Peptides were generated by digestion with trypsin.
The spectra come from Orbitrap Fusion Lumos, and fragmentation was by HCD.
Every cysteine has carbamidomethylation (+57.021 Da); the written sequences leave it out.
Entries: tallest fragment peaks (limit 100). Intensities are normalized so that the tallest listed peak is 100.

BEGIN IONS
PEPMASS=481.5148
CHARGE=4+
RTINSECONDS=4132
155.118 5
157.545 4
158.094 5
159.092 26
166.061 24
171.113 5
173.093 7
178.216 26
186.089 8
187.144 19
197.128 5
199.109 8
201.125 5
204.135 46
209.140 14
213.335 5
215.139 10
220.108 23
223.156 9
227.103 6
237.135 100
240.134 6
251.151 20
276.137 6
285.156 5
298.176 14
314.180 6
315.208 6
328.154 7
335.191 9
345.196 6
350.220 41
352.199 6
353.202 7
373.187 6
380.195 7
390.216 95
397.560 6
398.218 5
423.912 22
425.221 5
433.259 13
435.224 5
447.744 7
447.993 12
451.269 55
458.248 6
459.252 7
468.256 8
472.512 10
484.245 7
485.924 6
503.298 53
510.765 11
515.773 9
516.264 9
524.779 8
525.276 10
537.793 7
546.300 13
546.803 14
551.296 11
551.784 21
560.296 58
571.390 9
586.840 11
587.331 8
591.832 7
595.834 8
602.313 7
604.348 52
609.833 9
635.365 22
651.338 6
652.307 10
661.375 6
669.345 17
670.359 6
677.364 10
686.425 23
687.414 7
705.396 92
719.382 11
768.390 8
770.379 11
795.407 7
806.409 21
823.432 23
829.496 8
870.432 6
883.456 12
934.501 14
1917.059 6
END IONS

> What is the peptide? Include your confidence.
VHLTPEEKNAVTTLWGK (almost certain)

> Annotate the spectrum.
204.135 = y2, 390.216 = y3, 503.298 = y4, 604.348 = y5, 705.396 = y6, 353.202 = y6²⁺, 459.252 = y12³⁺, 525.276 = y14³⁺, 237.135 = b2, 350.220 = b3, 451.269 = b4, 677.364 = b6, 806.409 = b7, 934.501 = b8, 524.779 = b9²⁺, 560.296 = b10²⁺, 609.833 = b11²⁺, 373.187 = y3-NH3, 433.259 = b4-H2O, 515.773 = b9-H2O²⁺, 516.264 = b9-NH3²⁺, 551.296 = b10-H2O²⁺, 551.784 = b10-NH3²⁺, 209.140 = a2, 158.094 = internal NA-CO, 171.113 = internal AV, 186.089 = internal NA, 187.144 = internal LT-CO, 197.128 = internal LT-H2O, 199.109 = internal TP, 201.125 = internal VT, 215.139 = internal LT, 223.156 = internal HL-CO, 227.103 = internal PE, 251.151 = internal HL, 285.156 = internal NAV, 328.154 = internal TPE, 352.199 = internal HLT, 484.245 = internal PEEK, 159.092 = Imm-W

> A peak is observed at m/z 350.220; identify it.
The ion b3 gives the peak at m/z 350.220; it corresponds to the first 3 residues (VHL), charge 1+.

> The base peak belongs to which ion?
Ion b2 is the peak at m/z 237.135: the first 2 residues (VH), charge 1+.

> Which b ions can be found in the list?
b2, b3, b4, b6, b7, b8, b9, b10 and b11.

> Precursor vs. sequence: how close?
Expected m/z 481.5138; deviation +2.0 ppm.